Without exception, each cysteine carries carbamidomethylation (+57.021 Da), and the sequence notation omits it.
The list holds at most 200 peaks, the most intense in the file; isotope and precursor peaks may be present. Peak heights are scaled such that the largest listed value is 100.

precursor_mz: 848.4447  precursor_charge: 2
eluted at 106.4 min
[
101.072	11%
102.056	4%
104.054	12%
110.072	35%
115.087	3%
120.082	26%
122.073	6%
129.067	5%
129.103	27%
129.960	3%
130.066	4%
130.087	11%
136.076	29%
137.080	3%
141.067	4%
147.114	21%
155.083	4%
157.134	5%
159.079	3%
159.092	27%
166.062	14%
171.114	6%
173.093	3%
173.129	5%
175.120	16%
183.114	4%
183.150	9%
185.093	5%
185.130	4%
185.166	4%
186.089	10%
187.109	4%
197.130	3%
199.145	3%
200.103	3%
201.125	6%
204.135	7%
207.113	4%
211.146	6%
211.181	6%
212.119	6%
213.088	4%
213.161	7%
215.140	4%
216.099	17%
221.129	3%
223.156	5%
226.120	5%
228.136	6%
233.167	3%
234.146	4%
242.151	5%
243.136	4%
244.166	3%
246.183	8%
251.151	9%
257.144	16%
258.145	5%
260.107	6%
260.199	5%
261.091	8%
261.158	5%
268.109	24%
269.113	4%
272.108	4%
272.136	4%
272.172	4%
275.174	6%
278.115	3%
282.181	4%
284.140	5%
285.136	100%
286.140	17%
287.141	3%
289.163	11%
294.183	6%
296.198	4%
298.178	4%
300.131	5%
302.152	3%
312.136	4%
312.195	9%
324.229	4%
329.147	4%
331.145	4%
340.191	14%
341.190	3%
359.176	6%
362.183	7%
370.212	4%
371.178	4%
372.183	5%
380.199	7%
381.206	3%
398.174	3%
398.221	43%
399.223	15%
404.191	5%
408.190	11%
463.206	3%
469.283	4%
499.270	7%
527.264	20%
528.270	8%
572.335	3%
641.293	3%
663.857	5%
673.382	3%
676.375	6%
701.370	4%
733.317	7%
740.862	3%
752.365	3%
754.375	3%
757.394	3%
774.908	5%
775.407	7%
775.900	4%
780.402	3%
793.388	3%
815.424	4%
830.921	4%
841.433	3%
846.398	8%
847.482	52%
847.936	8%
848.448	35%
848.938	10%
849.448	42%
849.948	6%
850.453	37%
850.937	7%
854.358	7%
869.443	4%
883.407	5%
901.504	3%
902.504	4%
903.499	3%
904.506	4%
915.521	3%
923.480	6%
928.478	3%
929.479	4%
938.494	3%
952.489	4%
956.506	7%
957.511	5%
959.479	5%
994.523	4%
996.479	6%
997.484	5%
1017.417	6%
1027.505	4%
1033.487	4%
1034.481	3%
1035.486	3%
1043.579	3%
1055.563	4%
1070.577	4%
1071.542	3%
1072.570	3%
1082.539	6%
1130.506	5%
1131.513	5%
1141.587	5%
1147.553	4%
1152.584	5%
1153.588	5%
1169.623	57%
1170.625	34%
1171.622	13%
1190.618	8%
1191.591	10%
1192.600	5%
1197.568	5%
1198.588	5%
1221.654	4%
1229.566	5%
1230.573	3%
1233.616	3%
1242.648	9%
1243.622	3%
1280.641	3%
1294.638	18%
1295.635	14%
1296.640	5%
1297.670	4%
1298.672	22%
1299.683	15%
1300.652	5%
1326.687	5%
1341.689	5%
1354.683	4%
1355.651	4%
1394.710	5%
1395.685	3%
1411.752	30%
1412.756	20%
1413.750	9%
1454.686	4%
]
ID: FHLEPLLIAEEDRN (99%)
Modifications: none
Theoretical neutral mass: 1694.8628 Da
Backbone bonds with an ion: 10 of 13
From protein: NADH dehydrogenase [ubiquinone] 1 alpha subcomplex subunit 13 (CAALFM_C108080CA, A0A1D8PE69)
Residues: 63-76
Neutral mass: 1694.875 Da
Peak identities: y2 289.163, y3 404.191, y6 733.317, y7 846.398, y8 959.479, y9 1072.570, y10 1169.623, y11 1298.672, y12 1411.752, y13 2+ 774.908, b2 285.136, b3 398.221, b4 527.264, y2-NH3 272.136, a2 257.144, a4 499.270, prec 2+ 848.448, internal PLL 324.229, internal LEP 340.191, E immonium 102.056, H immonium 110.072, F immonium 120.082, a2 M+1 258.145, b2 M+1 286.140, b2 M+2 287.141, b3 M+1 399.223, b4 M+1 528.270, y13 2+ M+1 775.407, y10 M+1 1170.625, y10 M+2 1171.622, y11 M+1 1299.683, y12 M+1 1412.756, y12 M+2 1413.750

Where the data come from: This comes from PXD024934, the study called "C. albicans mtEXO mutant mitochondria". Taxonomy: Candida albicans. Experimental condition: material: isolated mitochondria; extract: FASP trypsin digest. For digestion, trypsin was used. Data were collected with HCD fragmentation on LTQ Orbitrap Elite.